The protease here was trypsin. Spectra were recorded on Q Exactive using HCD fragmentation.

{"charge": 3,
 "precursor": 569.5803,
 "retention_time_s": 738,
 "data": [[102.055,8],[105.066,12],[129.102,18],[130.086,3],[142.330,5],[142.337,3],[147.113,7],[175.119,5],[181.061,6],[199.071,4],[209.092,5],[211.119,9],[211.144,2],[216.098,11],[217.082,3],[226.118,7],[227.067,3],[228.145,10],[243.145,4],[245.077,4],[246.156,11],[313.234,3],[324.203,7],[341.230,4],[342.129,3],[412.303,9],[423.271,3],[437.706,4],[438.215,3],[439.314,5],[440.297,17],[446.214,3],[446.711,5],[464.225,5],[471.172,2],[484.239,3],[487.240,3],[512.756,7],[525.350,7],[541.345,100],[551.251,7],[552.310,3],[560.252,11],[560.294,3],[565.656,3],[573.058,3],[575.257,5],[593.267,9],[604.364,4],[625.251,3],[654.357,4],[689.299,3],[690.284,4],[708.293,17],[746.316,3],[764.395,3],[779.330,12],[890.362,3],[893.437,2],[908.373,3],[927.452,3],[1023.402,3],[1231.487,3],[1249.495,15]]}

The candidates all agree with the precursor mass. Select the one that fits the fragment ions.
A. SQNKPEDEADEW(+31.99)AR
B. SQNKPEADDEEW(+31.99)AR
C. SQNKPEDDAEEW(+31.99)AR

Option A, SQNKPEDEADEW(+31.99)AR.

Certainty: 0.90
Ion assignments:
102.055,Imm-E
175.119,y1
199.071,b2-NH3
216.098,b2
228.145,y2-H2O
246.156,y2
342.129,internal PED
446.214,y3-H2O
464.225,y3
471.172,internal PEDE
575.257,y4-H2O
593.267,y4
625.251,y10++
689.299,y11++
690.284,y5-H2O
708.293,y5
746.316,y12++
779.330,y6
890.362,y7-H2O
908.373,y7
1023.402,y8
1231.487,y10-H2O
1249.495,y10